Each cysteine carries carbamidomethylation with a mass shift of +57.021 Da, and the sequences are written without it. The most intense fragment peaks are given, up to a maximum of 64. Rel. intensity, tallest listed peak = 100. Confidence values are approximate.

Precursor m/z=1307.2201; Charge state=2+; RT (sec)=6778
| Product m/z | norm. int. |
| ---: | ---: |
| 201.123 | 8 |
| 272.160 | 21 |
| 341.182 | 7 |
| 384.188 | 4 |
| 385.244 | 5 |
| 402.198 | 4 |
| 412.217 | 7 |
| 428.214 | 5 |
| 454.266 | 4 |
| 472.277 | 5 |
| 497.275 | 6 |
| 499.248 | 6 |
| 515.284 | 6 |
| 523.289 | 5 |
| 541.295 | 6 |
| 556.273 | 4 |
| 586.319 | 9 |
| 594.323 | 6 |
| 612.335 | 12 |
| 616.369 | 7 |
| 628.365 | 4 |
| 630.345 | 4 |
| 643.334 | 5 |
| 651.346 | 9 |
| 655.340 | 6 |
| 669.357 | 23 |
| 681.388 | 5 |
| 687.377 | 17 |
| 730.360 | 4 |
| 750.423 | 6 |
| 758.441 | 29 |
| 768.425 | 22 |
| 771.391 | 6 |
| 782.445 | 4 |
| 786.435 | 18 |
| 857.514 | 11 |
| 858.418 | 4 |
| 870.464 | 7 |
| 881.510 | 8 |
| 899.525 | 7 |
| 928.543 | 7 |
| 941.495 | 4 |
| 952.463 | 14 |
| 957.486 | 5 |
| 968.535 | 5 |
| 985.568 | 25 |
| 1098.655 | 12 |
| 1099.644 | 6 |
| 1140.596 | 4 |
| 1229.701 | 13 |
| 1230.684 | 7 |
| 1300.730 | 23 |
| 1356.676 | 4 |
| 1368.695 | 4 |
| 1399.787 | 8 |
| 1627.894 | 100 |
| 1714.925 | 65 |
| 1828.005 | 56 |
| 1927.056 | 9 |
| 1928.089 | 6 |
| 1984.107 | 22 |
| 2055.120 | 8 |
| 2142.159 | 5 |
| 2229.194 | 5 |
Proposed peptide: TVALSSAGVLSPMVAMLGAVAAQEVLK
Assignment confidence: 99%
Precursor mass error: -1.0 ppm
Matched intensity: 77%
Bonds covered: 20 of 26
Order not fixed by the main ion series: T1-V2, P12-M13, Q23-K27
Marked peaks: 616.369 = y5; 758.441 = y7; 857.514 = y8; 928.543 = y9; 985.568 = y10; 1098.655 = y11; 1229.701 = y12; 1300.730 = y13; 1399.787 = y14; 1627.894 = y16; 1714.925 = y17; 1828.005 = y18; 1984.107 = y20; 2055.120 = y21; 2142.159 = y22; 2229.194 = y23; 201.123 = b2; 272.160 = b3; 385.244 = b4; 472.277 = b5; 630.345 = b7; 687.377 = b8; 786.435 = b9; 899.525 = b10; 1927.056 = b21; 454.266 = b5-H2O; 541.295 = b6-H2O; 612.335 = b7-H2O; 669.357 = b8-H2O; 768.425 = b9-H2O; 881.510 = b10-H2O; 968.535 = b11-H2O; 428.214 = AQEV internal; 643.334 = PMVAML internal

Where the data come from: The specimen is from Homo sapiens. Experimental condition: material: lung tissue; clinical group: lung adenocarcinoma tumor; method: nanoLC-MS/MS, Q Exactive Plus, data-dependent, label-free. The proteins underwent trypsin digestion. Fragmentation mode: HCD.